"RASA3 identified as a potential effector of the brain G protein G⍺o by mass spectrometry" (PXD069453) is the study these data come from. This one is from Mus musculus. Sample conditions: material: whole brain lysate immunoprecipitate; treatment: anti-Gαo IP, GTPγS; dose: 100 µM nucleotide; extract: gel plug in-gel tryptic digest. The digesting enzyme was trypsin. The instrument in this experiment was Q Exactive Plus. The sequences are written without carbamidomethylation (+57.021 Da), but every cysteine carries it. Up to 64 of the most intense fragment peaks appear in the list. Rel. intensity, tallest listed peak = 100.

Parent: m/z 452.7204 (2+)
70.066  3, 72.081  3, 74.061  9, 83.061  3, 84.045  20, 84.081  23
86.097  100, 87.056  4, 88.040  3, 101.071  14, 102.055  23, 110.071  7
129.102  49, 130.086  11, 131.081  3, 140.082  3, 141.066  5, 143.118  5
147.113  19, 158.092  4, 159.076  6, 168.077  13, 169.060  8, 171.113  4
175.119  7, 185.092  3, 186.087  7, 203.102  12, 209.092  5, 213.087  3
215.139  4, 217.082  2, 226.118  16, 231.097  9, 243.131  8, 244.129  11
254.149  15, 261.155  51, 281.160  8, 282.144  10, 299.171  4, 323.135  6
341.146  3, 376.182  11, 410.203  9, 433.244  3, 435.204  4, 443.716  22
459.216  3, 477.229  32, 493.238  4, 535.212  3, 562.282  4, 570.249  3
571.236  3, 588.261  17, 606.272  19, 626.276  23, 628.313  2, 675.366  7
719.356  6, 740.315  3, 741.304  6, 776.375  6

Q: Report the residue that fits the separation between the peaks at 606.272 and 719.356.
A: A gap of 113.084 fits leucine or isoleucine (L/I), residue mass 113.084.

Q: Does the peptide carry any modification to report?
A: No.

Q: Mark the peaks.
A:
T immonium	74.061
E-H2O immonium	84.045
K-NH3 immonium	84.081
L/I immonium	86.097
N immonium	87.056
D immonium	88.040
a1	101.071
E immonium	102.055
y1-H2O	129.102
y1-NH3	130.086
int GL-CO	143.118
y1	147.113
a2	158.092
b2-H2O	168.077
b2-NH3	169.060
int GL	171.113
b2	186.087
int ET-CO	203.102
int ET-H2O	213.087
int LE-CO	215.139
int TD	217.082
int ET	231.097
int LE	243.131
y2-NH3	244.129
y2	261.155
b3-H2O	281.160
b3-NH3	282.144
b3	299.171
y3	376.182
b4-H2O	410.203
p-H2O 2+	443.716
y4-H2O	459.216
y4	477.229
y5-H2O	588.261
y5	606.272
b6-H2O	626.276
y6	719.356
b7-H2O	740.315
b7-NH3	741.304
y7	776.375

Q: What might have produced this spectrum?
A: QGLETDNK
Estimated confidence: almost certain

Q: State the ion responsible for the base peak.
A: The ion L/I immonium accounts for m/z 86.097: the immonium ion of leucine or isoleucine.

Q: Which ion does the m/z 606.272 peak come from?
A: Ion: y5. m/z: 606.272. Corresponds to the last 5 residues (ETDNK), charge 1+.

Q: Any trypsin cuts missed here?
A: Missed cleavages: none.